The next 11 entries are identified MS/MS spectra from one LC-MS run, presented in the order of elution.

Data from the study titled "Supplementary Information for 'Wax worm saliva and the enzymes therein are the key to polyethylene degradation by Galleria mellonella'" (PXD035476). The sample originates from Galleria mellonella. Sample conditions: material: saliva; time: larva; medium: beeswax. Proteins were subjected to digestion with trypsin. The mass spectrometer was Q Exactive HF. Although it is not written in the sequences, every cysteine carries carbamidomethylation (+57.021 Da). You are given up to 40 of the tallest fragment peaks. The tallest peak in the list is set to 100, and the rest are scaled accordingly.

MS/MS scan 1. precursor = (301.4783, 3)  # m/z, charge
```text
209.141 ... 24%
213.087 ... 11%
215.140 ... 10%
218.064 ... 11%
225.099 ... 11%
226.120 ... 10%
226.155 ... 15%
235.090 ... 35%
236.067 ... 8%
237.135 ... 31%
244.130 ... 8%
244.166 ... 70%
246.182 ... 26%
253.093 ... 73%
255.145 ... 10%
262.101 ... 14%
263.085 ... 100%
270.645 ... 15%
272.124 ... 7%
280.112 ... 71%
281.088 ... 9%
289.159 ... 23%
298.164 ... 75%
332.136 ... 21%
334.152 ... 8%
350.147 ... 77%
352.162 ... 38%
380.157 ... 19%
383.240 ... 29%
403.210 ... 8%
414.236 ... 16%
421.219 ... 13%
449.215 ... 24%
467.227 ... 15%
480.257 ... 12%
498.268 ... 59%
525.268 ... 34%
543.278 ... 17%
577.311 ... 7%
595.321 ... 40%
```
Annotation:
246.182 y(2)
383.240 y(3)
498.268 y(4)
595.321 y(5)
298.164 y(5)²⁺
480.257 y(4)-H2O
577.311 y(5)-H2O
289.159 y(5)-H2O²⁺
280.112 a(2)
350.147 internal PDH
352.162 internal DHV
449.215 internal PDHV
Interpretation: CFPDHVK
Confidence in the match: confident, 99%
Calculated monoisotopic mass: 901.4116 Da; Mass error: +1.6 ppm; Bonds covered: 4 of 6

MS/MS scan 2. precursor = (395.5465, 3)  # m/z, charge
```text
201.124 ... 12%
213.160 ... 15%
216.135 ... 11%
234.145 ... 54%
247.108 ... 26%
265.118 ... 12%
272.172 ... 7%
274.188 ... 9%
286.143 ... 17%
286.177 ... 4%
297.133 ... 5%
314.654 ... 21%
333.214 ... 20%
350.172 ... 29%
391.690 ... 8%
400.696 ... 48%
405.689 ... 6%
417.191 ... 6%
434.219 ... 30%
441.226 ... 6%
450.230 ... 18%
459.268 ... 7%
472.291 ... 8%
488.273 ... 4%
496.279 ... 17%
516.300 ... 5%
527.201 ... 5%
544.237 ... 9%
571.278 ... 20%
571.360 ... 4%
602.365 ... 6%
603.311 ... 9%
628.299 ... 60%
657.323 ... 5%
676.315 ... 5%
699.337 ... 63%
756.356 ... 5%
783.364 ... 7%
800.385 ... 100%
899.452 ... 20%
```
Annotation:
274.188 y(2)
434.219 y(3)
571.278 y(4)
286.143 y(4)²⁺
628.299 y(5)
314.654 y(5)²⁺
699.337 y(6)
350.172 y(6)²⁺
800.385 y(7)
400.696 y(7)²⁺
899.452 y(8)
450.230 y(8)²⁺
286.177 b(3)
417.191 y(3)-NH3
783.364 y(7)-NH3
391.690 y(7)-H2O²⁺
441.226 y(8)-H2O²⁺
201.124 internal VT
213.160 internal IV
Interpretation: TAIVTAGHCVR
Confidence in the match: confident, 99%
Calculated monoisotopic mass: 1183.6132 Da; Mass error: +3.8 ppm; Bonds covered: 7 of 10

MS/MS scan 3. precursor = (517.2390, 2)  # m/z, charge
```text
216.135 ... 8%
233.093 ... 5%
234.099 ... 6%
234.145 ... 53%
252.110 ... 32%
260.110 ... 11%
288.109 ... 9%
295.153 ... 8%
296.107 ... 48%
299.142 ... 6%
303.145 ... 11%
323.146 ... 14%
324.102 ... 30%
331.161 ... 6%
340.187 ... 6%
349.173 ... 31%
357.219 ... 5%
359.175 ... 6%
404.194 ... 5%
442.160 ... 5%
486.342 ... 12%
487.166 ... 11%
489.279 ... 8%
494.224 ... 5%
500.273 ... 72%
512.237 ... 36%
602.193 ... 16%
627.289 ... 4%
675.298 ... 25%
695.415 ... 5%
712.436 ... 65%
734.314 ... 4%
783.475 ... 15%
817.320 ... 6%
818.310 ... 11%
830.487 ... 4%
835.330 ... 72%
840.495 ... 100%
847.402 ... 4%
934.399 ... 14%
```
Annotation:
234.145 y(2)
349.173 y(3)
512.237 y(4)
675.298 y(5)
835.330 y(6)
934.399 y(7)
359.175 b(3)
216.135 y(2)-H2O
331.161 y(3)-H2O
494.224 y(4)-H2O
817.320 y(6)-H2O
818.310 y(6)-NH3
442.160 internal YYD
487.166 internal CYY
602.193 internal CYYD
Interpretation: VVCYYDSK
Confidence in the match: confident, 99%
Calculated monoisotopic mass: 1032.4586 Da; Mass error: +4.7 ppm; Bonds covered: 6 of 7
Probable co-eluting peptide: GHGAPELVVR/2 at m/z 517.79, with b(3) 252.110, b(4) 323.146, y(4) 486.342, y(6) 712.436, y(7) 783.475, y(8) 840.495

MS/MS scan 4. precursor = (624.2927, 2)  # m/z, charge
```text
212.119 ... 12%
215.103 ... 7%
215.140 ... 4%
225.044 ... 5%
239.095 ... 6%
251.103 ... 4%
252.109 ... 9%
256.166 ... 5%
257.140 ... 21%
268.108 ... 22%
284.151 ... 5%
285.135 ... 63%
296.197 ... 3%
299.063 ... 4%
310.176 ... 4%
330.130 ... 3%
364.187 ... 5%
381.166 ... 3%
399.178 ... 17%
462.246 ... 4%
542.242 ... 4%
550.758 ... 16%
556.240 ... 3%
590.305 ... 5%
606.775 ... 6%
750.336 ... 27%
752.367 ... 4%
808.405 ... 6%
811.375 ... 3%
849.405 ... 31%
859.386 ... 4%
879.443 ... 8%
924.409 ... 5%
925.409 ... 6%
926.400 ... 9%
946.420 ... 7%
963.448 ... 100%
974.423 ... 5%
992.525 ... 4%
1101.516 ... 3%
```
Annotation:
462.246 y(3)
590.305 y(4)
750.336 y(5)
849.405 y(6)
963.448 y(7)
550.758 y(8)²⁺
285.135 b(2)
399.178 b(3)
946.420 y(7)-NH3
542.242 y(8)-NH3²⁺
381.166 b(3)-H2O
257.140 a(2)
252.109 internal HN
Interpretation: FHNVCQTWR
Confidence in the match: confident, 99%
Calculated monoisotopic mass: 1246.5666 Da; Mass error: +3.4 ppm; Bonds covered: 6 of 8

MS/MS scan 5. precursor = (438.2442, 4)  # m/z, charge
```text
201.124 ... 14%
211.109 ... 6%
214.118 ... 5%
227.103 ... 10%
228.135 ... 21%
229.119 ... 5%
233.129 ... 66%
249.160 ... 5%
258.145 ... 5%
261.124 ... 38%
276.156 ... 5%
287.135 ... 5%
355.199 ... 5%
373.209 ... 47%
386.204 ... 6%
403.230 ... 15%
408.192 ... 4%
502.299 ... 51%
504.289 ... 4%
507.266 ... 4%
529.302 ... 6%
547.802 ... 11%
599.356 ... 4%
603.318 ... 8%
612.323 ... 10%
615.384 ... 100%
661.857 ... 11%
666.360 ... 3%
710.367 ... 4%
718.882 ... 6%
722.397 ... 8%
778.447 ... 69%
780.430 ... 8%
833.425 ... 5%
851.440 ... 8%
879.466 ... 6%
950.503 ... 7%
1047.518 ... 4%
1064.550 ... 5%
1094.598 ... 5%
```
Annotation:
276.156 y(2)
373.209 y(3)
529.302 y(5)
666.360 y(6)
879.466 y(8)
504.289 y(9)²⁺
1094.598 y(10)
547.802 y(10)²⁺
612.323 y(11)²⁺
661.857 y(12)²⁺
718.882 y(13)²⁺
201.124 b(2)
258.145 y(2)-H2O
355.199 y(3)-H2O
603.318 y(11)-H2O²⁺
710.367 y(13)-NH3²⁺
Interpretation: SILNVESKVNHGVPEK
Confidence in the match: confident, 99%
Calculated monoisotopic mass: 1748.9421 Da; Mass error: +3.2 ppm; Bonds covered: 11 of 15

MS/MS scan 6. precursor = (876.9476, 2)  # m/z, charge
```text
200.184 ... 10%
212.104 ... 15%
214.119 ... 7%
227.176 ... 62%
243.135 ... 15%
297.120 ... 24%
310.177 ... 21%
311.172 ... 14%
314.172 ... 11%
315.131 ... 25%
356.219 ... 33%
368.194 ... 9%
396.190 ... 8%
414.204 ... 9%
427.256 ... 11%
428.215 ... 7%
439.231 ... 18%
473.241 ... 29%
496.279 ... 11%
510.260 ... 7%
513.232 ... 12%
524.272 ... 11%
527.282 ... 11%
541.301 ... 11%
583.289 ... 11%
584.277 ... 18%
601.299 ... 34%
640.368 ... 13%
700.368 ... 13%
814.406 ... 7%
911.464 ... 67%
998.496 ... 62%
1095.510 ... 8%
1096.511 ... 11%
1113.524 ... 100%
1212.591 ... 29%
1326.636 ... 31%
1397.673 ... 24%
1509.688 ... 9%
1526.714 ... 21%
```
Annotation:
310.177 y(2)
473.241 y(3)
601.299 y(4)
700.368 y(5)
814.406 y(6)
911.464 y(7)
998.496 y(8)
1113.524 y(9)
1212.591 y(10)
1326.636 y(11)
1397.673 y(12)
1526.714 y(13)
227.176 b(2)
356.219 b(3)
427.256 b(4)
541.301 b(5)
640.368 b(6)
583.289 y(4)-H2O
584.277 y(4)-NH3
1095.510 y(9)-H2O
1509.688 y(13)-NH3
524.272 b(5)-NH3
212.104 internal PN
214.119 internal NV
243.135 internal IE
297.120 internal EAN-H2O
311.172 internal PNV
314.172 internal IEA
315.131 internal EAN
428.215 internal IEAN
439.231 internal PNVQ
1096.511 y(9)-H2O M+1
Interpretation: LIEANVDSPNVQYYK
Confidence in the match: confident, 99%
Calculated monoisotopic mass: 1751.8730 Da; Mass error: +4.4 ppm; Bonds covered: 12 of 14

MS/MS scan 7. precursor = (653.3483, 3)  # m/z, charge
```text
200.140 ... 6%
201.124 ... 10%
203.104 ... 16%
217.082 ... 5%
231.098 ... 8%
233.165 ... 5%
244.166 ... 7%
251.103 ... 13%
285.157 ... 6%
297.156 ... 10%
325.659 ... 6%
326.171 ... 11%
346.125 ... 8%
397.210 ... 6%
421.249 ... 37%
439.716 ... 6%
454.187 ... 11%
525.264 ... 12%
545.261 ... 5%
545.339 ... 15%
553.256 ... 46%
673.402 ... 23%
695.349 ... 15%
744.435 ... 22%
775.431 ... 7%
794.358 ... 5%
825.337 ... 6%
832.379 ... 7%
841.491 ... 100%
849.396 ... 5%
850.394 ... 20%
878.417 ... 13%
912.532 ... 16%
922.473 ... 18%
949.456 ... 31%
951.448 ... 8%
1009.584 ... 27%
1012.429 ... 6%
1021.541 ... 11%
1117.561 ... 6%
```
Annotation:
545.339 y(5)
673.402 y(6)
744.435 y(7)
841.491 y(8)
421.249 y(8)²⁺
912.532 y(9)
1009.584 y(10)
454.187 b(5)
553.256 b(6)
325.659 b(7)²⁺
878.417 b(9)
439.716 b(9)²⁺
949.456 b(10)
1117.561 b(12)
525.264 a(6)
201.124 internal SL
297.156 internal PAQ
326.171 internal PLD
397.210 internal PLDA
Interpretation: GAGHMVPLDAPAPAQSLVAR
Confidence in the match: confident, 99%
Calculated monoisotopic mass: 1957.0204 Da; Mass error: +1.4 ppm; Bonds covered: 10 of 19

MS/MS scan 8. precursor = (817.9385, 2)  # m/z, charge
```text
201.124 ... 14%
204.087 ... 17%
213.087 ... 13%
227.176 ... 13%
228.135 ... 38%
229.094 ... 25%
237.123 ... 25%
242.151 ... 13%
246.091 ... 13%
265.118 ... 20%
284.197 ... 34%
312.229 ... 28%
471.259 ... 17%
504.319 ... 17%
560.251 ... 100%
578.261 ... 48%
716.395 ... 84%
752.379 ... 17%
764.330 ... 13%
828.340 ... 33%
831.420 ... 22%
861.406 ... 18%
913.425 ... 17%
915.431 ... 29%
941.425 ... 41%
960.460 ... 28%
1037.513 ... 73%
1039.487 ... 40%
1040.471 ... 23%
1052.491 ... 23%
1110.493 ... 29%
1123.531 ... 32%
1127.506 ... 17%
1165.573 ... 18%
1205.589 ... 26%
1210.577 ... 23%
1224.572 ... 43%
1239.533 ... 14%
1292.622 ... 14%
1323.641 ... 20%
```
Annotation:
752.379 y(6)
915.431 y(7)
1052.491 y(8)
1123.531 y(9)
1210.577 y(10)
1323.641 y(11)
312.229 b(3)
Interpretation: VVLLSAHYFSGQWK
Confidence in the match: probable, 90%
Calculated monoisotopic mass: 1633.8617 Da; Mass error: +0.5 ppm; Bonds covered: 6 of 13
Probable co-eluting peptide: LPDDSGEGGLWVTYEDPDTAGKK/3 at m/z 817.38, with y(7) 716.395, b(9) 828.340, y(8) 831.420, b(10) 941.425, y(9) 960.460, b(11) 1127.506, y(11) 1224.572

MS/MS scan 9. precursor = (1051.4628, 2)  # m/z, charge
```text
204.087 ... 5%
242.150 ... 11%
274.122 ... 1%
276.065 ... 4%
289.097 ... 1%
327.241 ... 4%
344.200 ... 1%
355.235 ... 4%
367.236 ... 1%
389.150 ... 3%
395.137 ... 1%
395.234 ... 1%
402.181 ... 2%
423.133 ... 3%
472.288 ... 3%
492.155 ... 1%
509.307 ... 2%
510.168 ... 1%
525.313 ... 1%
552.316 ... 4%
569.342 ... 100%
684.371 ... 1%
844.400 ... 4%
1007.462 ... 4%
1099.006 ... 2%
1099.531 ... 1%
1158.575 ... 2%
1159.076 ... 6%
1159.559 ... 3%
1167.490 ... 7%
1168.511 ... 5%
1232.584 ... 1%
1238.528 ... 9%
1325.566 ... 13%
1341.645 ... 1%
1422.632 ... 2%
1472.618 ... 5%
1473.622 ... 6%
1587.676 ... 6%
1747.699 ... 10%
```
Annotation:
472.288 y(4)
569.342 y(5)
684.371 y(6)
844.400 y(7)
1007.462 y(8)
1167.490 y(9)
1238.528 y(10)
1325.566 y(11)
1472.618 y(12)
1587.676 y(13)
1747.699 y(14)
242.150 b(3)
355.235 b(4)
552.316 y(5)-NH3
327.241 a(4)
274.122 internal IC
276.065 internal CD
389.150 internal ICD
395.137 internal ACY
423.133 internal CDF
510.168 internal CDFS
1473.622 y(12) M+1
Interpretation: AGLICDFSACYCDPPTVR
Confidence in the match: confident, 99%
Calculated monoisotopic mass: 2100.9067 Da; Mass error: +2.1 ppm; Bonds covered: 12 of 17

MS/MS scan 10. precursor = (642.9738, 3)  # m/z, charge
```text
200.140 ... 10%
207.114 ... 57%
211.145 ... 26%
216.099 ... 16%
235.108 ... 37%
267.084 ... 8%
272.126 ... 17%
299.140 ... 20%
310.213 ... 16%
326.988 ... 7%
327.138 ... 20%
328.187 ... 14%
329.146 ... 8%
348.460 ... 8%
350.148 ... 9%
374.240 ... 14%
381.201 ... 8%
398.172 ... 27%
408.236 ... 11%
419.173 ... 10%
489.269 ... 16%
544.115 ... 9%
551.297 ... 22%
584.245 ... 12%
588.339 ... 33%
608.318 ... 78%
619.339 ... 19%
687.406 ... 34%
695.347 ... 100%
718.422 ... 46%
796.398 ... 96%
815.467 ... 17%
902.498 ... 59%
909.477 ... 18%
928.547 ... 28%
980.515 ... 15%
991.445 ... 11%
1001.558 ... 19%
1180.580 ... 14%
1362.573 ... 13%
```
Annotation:
551.297 y(5)
608.318 y(6)
695.347 y(7)
796.398 y(8)
909.477 y(9)
980.515 y(10)
1180.580 y(12)
235.108 b(2)
398.172 b(3)
207.114 a(2)
272.126 internal AEA
350.148 internal YW
Interpretation: AYYYWAEALTSGGFTAR
Confidence in the match: confident, 99%
Calculated monoisotopic mass: 1925.8948 Da; Mass error: +2.5 ppm; Bonds covered: 9 of 16

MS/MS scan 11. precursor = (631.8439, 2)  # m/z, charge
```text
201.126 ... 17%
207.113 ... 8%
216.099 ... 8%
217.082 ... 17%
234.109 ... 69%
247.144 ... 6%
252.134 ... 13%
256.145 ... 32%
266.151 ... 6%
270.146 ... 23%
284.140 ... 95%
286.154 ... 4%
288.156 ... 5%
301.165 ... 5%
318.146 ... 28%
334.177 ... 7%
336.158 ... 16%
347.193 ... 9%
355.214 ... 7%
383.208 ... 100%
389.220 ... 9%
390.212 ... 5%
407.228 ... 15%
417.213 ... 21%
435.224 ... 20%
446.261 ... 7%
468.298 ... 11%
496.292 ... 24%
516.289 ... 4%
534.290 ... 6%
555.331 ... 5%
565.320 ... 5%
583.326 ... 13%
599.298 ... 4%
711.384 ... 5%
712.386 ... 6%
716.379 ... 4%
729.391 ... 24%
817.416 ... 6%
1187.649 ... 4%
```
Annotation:
234.109 y(2)
347.193 y(3)
446.261 y(4)
729.391 y(6)
201.126 b(2)
288.156 b(3)
435.224 b(4)
534.290 b(5)
817.416 b(7)
216.099 y(2)-H2O
217.082 y(2)-NH3
711.384 y(6)-H2O
270.146 b(3)-H2O
417.213 b(4)-H2O
516.289 b(5)-H2O
407.228 a(4)
318.146 internal TSF-H2O
334.177 internal SFV
336.158 internal TSF
383.208 internal VPW
496.292 internal PWVL
583.326 internal PWVLS
Interpretation: VTSFVPWVLSQ
Confidence in the match: confident, 99%
Calculated monoisotopic mass: 1261.6707 Da; Mass error: +2.0 ppm; Bonds covered: 7 of 10